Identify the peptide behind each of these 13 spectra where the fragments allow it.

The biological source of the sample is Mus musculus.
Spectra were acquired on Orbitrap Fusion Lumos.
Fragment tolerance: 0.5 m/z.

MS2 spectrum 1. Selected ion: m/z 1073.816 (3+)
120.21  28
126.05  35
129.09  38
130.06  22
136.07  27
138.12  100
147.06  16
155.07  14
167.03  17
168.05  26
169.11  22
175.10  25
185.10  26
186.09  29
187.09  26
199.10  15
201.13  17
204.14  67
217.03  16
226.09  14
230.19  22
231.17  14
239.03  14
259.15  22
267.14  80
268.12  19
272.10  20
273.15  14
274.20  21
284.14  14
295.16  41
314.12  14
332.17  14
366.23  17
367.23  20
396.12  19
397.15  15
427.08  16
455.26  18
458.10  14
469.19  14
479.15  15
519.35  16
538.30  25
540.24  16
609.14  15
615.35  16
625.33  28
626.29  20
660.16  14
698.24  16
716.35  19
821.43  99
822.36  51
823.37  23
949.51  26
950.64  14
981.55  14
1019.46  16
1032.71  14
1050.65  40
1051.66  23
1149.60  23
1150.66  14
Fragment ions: no ion series assigned
Ranking: no reliable match

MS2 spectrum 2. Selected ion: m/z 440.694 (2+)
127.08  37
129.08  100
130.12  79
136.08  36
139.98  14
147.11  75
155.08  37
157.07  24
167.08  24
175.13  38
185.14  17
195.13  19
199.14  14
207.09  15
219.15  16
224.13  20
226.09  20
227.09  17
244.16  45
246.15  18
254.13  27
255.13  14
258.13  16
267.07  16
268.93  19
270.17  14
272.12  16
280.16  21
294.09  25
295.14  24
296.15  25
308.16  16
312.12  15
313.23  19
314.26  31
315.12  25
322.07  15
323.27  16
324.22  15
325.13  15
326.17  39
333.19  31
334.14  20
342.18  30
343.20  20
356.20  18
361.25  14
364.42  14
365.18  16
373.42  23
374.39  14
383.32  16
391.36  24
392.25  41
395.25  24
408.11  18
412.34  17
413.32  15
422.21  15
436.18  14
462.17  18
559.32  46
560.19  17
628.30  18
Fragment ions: 147.11 = y1 +K, 246.15 = y2 +V, 333.19 = y3 +S, 462.17 = y4 +E, 559.32 = y5 +P, 155.08 = b2 +GP, 322.07 = b3 +S[+79.9663], 129.08 = y1-H2O, 628.30 = y6-H3PO4, 224.13 = b3-H3PO4, 127.08 = a2, 294.09 = a3, 560.19 = y5 M+1
Ranking:
* GPS[+79.9663]PESVK (confidence 0.99)
Share of listed intensity explained: 29%; Residues the ladder does not order: G1-P2

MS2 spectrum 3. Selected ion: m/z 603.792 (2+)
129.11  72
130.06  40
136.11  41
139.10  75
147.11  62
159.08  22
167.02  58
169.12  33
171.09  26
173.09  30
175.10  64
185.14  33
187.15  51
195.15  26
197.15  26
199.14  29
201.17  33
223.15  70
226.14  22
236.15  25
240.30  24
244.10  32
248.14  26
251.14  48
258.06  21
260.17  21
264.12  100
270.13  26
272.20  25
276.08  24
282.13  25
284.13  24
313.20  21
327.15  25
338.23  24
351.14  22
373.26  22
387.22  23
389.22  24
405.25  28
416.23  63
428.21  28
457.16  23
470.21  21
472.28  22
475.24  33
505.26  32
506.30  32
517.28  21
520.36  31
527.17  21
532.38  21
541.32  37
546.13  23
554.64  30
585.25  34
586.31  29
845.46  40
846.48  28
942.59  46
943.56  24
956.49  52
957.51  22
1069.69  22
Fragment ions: 147.11 = y1 +K, 248.14 = y2 +T, 416.23 = y4 +PA, 517.28 = y5 +T, 845.46 = y8 +SLQ, 942.59 = y9 +P, 520.36 = y10++ +P, 129.11 = y1-H2O, 167.02 = b2-H3PO4, 264.12 = b3-H3PO4, 351.14 = b4-H3PO4, 846.48 = y8 M+1, 943.56 = y9 M+1
Ranking:
* S[+79.9663]PPSLQTPATK (confidence 0.98)
Share of listed intensity explained: 28%; Residues the ladder does not order: S4-Q6, P8-A9

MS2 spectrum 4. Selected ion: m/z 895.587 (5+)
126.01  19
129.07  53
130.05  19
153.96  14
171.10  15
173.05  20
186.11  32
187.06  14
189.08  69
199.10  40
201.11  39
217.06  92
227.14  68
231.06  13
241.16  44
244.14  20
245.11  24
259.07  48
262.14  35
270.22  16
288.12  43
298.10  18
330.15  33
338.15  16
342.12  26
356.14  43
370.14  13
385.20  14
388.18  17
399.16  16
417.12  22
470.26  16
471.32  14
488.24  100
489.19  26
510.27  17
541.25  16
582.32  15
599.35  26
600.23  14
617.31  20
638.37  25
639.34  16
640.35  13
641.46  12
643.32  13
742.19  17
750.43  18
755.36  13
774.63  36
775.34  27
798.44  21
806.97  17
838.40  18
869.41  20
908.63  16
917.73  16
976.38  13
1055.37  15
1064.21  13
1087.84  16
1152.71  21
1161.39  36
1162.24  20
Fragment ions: no ion series assigned
Ranking: no confident match

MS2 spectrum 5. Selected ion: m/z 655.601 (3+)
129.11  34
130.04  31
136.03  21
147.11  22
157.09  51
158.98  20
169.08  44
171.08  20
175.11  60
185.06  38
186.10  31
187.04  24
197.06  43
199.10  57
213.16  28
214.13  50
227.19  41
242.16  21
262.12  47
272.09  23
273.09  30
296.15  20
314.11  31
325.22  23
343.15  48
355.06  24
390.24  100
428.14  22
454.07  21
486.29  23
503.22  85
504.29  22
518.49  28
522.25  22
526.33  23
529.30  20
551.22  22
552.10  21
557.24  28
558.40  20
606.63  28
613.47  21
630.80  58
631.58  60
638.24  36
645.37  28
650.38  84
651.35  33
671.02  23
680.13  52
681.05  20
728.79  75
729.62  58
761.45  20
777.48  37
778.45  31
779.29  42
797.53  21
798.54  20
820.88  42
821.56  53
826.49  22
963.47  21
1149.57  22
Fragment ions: no ion series assigned
Ranking: no peptide assigned

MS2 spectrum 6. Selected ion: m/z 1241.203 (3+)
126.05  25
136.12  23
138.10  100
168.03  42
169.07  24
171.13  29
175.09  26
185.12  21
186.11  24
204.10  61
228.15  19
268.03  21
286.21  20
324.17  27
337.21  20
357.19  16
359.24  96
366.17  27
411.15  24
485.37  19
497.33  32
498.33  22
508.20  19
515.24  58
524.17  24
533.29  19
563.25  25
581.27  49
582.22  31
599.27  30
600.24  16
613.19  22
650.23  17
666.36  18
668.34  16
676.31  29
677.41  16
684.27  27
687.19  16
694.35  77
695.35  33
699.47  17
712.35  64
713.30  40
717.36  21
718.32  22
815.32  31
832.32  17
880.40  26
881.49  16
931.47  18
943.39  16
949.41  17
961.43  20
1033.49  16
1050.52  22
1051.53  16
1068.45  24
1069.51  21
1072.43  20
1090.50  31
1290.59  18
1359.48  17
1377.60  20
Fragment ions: no ion series assigned
Ranking: none found

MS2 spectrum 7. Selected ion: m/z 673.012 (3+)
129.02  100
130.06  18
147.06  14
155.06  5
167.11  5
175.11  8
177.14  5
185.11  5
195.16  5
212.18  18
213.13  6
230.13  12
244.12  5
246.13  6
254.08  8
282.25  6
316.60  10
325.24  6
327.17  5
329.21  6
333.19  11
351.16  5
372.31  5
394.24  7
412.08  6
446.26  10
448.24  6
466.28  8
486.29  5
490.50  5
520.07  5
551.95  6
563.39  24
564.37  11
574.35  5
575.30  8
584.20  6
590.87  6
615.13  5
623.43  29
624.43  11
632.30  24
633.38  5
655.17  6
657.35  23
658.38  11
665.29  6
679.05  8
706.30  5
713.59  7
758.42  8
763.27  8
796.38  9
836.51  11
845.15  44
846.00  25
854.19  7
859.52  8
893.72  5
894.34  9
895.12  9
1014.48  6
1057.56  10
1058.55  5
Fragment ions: no ion series assigned
Ranking: unassigned

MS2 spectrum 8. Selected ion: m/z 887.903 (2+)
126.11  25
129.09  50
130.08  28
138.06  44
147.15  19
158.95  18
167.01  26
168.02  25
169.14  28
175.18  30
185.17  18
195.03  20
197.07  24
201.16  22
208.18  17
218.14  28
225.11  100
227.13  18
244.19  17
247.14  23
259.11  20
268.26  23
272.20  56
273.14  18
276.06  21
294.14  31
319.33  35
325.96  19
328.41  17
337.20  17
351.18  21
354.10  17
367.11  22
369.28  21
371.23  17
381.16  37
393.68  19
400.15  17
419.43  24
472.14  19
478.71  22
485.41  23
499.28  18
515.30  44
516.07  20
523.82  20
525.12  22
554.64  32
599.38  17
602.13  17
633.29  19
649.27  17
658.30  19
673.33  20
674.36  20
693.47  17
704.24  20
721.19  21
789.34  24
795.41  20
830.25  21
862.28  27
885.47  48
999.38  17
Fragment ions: 147.15 = y1 +K, 218.14 = y2 +A, 319.33 = y3 +T, 515.30 = y5 +PV, 673.33 = y7 +AS, 885.47 = y9 +PD, 999.38 = y10 +N, 225.11 = b2 +SH, 129.09 = y1-H2O, 201.16 = y2-NH3, 294.14 = b3-H2O, 381.16 = b4-H3PO4, 197.07 = a2
Ranking:
* SHSS[+79.9663]PSLNPDASPVTAK (confidence 0.50)
* SHS[+79.9663]SPSLNPDASPVTAK (confidence 0.40)
* SHSSPS[+79.9663]LNPDASPVTAK (confidence 0.05)

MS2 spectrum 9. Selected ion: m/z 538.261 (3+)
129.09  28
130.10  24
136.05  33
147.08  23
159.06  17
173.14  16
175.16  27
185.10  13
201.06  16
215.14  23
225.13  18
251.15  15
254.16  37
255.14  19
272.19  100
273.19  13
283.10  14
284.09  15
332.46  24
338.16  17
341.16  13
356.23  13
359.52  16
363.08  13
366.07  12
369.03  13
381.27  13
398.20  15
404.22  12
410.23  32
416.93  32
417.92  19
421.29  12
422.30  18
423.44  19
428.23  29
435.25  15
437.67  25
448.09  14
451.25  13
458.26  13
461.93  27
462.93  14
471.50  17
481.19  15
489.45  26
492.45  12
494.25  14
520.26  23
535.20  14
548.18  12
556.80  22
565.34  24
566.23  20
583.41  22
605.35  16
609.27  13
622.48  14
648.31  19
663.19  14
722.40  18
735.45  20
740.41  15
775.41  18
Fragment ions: 175.16 = y1 +R, 663.19 = y5, 159.06 = b2 +AS, 609.27 = b6, 740.41 = b7 +M, 341.16 = y3-H3PO4, 565.34 = y5-H3PO4, 254.16 = y2-H2O or b3-H2O, 272.19 = y2 or b3, 410.23 = y10+++ or b8-H2O++, 428.23 = y4-H3PO4 or y7-H2O++, 622.48 = b12-H3PO4++ or y11-H3PO4++
Ranking:
* ASLLHSMPLHSS[+79.9663]PR (confidence 0.95)
Share of listed intensity explained: 26%; Residues the ladder does not order: A1-S2, L3-S6, P8-L9, H10-P13

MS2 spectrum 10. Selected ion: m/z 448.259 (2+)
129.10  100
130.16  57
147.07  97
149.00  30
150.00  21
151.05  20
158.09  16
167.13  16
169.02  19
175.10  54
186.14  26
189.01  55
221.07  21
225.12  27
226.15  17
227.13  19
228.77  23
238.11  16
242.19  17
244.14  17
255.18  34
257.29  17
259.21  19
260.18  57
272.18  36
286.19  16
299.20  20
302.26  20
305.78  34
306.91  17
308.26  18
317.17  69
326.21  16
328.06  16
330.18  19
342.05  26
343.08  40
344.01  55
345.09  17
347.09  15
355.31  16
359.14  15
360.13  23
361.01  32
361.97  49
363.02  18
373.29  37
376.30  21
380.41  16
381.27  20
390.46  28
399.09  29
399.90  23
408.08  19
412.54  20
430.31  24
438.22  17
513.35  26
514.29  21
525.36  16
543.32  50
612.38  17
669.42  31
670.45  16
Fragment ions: 147.07 = y1 +K, 260.18 = y2 +I, 317.17 = y3 +G, 430.31 = y4 +L, 543.32 = y5 +L, 272.18 = y5++, 129.10 = y1-H2O, 242.19 = y2-H2O, 299.20 = y3-H2O, 612.38 = y6-H3PO4, 167.13 = b2-H2O
Ranking:
* LAS[+79.9663]LLGIK selected as M+1 (confidence 0.99)
Share of listed intensity explained: 28%; Residues the ladder does not order: L1-S3

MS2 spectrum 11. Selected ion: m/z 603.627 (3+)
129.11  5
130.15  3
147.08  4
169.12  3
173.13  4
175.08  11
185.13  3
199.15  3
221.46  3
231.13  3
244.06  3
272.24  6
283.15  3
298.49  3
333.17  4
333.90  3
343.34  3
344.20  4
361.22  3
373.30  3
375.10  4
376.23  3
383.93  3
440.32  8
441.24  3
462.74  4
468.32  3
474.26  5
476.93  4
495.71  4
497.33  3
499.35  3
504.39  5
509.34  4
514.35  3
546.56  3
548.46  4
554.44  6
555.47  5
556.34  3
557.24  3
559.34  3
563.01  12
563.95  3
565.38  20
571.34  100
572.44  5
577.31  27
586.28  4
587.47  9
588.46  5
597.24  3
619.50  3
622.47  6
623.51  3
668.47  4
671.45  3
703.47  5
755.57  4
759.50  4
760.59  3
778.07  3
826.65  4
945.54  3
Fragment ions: 175.08 = y1 +R, 375.10 = y3 +SL, 474.26 = y4 +V, 587.47 = y5 +L, 759.50 = y7 +GD, 945.54 = y9 +GE, 333.17 = b6-H3PO4++, 476.93 = b9-H3PO4++, 563.01 = b11-H3PO4++, 619.50 = b12-H3PO4++, 129.11 = a1, 571.34 = precursor-H3PO4+++
Ranking:
* RERPGS[+79.9663]TGEGDLVSLR (confidence 0.75)
* RERPGST[+79.9663]GEGDLVSLR (confidence 0.25)

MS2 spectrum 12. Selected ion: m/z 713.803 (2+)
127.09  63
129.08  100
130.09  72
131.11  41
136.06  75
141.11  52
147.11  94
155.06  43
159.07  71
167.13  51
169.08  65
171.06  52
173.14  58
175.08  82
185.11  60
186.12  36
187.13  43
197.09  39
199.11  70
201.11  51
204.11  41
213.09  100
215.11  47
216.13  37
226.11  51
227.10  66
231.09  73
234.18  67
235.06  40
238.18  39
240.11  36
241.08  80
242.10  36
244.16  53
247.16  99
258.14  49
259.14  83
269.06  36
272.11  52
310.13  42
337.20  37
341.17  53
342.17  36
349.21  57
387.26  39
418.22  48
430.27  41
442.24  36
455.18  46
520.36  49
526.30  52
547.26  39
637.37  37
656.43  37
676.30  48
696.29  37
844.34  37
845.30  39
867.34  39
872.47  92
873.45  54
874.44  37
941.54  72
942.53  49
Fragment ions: 147.11 = y1 +K, 234.18 = y2 +S, 418.22 = y4 +AL, 547.26 = y5 +E, 676.30 = y6 +E, 259.14 = b2 +EE, 941.54 = y9-H3PO4, 231.09 = a2
Ranking:
* EEEPS[+79.9663]VEEALSK (confidence 0.99)
Share of listed intensity explained: 15%; Residues the ladder does not order: E3-V6, A9-L10

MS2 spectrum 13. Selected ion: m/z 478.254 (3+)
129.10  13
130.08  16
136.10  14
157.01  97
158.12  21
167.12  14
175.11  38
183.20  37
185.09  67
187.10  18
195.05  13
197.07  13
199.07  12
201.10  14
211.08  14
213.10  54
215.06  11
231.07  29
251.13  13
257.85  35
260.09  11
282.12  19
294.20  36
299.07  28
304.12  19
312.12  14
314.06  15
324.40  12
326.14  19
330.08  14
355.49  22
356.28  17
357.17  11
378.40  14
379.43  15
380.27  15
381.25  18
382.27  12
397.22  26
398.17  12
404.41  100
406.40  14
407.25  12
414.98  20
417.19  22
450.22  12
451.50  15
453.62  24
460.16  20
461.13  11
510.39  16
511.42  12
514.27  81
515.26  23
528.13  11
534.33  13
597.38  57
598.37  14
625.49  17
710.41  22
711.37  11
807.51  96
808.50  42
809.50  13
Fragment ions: 175.11 = y1 +R, 304.12 = y2 +E, 417.19 = y3 +I, 514.27 = y4 +P, 257.85 = y4++, 185.09 = b2 +AL, 314.06 = b3 +E, 597.38 = y5-H3PO4, 167.12 = b2-H2O, 397.22 = b4-H2O, 157.01 = a2 or y1-H2O, 404.41 = y7-H3PO4++ or y6++, 515.26 = y4 M+1, 598.37 = y5-H3PO4 M+1
Ranking:
* ALETIPIT[+79.9663]PIER (confidence 0.99)
Share of listed intensity explained: 39%; Residues the ladder does not order: A1-L2, T4-T8